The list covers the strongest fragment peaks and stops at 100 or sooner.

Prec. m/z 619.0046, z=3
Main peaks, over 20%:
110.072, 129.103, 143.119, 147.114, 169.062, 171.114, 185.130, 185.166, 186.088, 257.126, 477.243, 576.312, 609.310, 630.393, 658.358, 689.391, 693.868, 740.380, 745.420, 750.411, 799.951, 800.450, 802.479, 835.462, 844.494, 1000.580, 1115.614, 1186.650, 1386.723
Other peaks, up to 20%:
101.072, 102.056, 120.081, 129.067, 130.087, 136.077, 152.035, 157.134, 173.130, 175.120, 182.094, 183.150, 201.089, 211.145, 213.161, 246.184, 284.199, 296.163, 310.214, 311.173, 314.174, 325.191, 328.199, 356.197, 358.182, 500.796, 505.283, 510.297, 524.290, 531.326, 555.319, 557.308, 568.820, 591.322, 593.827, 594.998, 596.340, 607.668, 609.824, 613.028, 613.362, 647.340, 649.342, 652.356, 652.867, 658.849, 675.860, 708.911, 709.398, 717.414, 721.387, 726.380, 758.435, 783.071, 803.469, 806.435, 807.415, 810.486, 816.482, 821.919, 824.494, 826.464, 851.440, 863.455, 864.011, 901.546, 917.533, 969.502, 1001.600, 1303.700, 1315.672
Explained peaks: 147.11 is y1 +K; 246.18 is y2 +V; 531.33 is y4 +RE; 630.39 is y5 +V; 745.42 is y6 +D; 844.49 is y7 +V; 1000.58 is y9 +GV; 500.80 is y9^2; 1115.61 is y10 +D; 1186.65 is y11 +A; 593.83 is y11^2; 1315.67 is y12 +E; 658.36 is y12^2; 1386.72 is y13 +A; 693.87 is y13^2; 750.41 is y14^2 +I; 799.95 is y15^2 +V; 835.46 is y16^2 +A; 557.31 is y16^3; 186.09 is b2 +GQ; 257.13 is b3 +A; 356.20 is b4 +V; 129.10 is y1-H2O; 130.09 is y1-NH3; 613.36 is y5-NH3; 649.34 is y12-H2O^2; 169.06 is b2-NH3; 328.20 is a4; 143.12 is internal AV-CO; 157.13 is internal IA-CO; 171.11 is internal AV; 185.13 is internal IA; 185.17 is internal VI-CO; 201.09 is internal AE; 213.16 is internal VI; 284.20 is internal AVI; 296.16 is internal IAE-H2O; 314.17 is internal IAE; 101.07 is Q immonium; 102.06 is E immonium; 800.45 is y15^2 M+1
Ranked matches:
  GQAVIAEADGVVDVREVK (almost certain, 99%)
Molecular formula: C79H135N23O28 | Calculated monoisotopic mass: 1853.9847 Da | Precursor error: +3.9 ppm | Matched intensity: 60% | Bond coverage: 14 of 17 | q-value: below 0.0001 | Source protein: DNA-directed RNA polymerase subunit beta' (rpoC, A0A1M6LZ86) | Precursor neutral mass: 1853.992 Da
Probably mixed in: KPIVIGESITVKELAEK (3+, m/z 618.71): 717.41 is y6; 816.48 is y7; 824.49 is b8; 917.53 is y8

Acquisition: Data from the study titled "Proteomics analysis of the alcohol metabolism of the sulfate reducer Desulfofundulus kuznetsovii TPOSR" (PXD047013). Sample species: Desulfofundulus sp. TPOSR. Conditions of this sample: strain: TPOSR (DSM 110707); genome: GCF_011393055.1; material: cells; treatment: lactate (20 mM) as electron donor; time: mid-exponential phase. Protease used: trypsin. Mass spectrometer Orbitrap Exploris 480, fragmentation HCD.